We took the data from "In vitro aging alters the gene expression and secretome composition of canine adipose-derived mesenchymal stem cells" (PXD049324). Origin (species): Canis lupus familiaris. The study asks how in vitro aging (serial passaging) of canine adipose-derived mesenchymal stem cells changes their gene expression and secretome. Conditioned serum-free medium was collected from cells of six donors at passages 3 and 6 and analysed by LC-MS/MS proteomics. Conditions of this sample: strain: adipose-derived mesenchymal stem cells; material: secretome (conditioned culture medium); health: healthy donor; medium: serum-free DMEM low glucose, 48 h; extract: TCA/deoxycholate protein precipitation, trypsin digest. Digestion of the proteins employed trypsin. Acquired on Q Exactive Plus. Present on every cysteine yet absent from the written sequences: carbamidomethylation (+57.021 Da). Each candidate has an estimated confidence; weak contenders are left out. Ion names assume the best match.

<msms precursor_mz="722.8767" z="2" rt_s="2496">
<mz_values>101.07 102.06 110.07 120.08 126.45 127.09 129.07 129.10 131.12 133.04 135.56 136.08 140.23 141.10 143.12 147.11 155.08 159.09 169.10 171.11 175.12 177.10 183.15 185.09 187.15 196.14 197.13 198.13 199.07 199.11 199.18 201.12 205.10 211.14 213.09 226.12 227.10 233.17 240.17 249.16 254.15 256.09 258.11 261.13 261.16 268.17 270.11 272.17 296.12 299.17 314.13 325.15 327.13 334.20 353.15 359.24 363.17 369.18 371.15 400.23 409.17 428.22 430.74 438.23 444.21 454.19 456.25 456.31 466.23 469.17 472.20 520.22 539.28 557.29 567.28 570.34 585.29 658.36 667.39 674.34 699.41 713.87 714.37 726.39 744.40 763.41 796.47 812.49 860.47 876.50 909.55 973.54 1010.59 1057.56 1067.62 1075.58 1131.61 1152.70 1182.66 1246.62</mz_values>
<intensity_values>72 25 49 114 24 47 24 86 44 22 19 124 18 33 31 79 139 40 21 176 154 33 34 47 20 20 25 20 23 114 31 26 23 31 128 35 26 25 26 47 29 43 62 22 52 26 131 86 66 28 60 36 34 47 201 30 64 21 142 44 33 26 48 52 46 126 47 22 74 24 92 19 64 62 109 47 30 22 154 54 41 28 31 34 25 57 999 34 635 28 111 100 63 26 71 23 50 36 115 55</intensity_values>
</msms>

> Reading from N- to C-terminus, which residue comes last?
It is arginine (R).

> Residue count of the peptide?
14 residues.

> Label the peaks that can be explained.
171.11 = a2, 175.12 = y1, 199.11 = b2, 268.17 = internal LPG, 270.11 = internal PDG, 296.12 = b3-18, 314.13 = b3, 353.15 = b4-18, 359.24 = y3, 371.15 = b4, 430.74 = y8^2, 444.21 = a5, 454.19 = b5-18, 472.20 = b5, 557.29 = a6, 567.28 = b6-18, 585.29 = b6, 699.41 = y7-64, 713.87 = p-18^2, 714.37 = p-17^2, 763.41 = y7, 796.47 = y8-64, 860.47 = y8, 909.55 = y9-64, 973.54 = y9, 1010.59 = y10-64, 1057.56 = y10-17, 1067.62 = y11-64, 1131.61 = y11

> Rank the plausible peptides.
TPDGTLPGSLM[+15.9949]LAR
Certainty: 99%
Other possibilities: none close

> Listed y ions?
y1, y3, y7, y8, y9 and y11.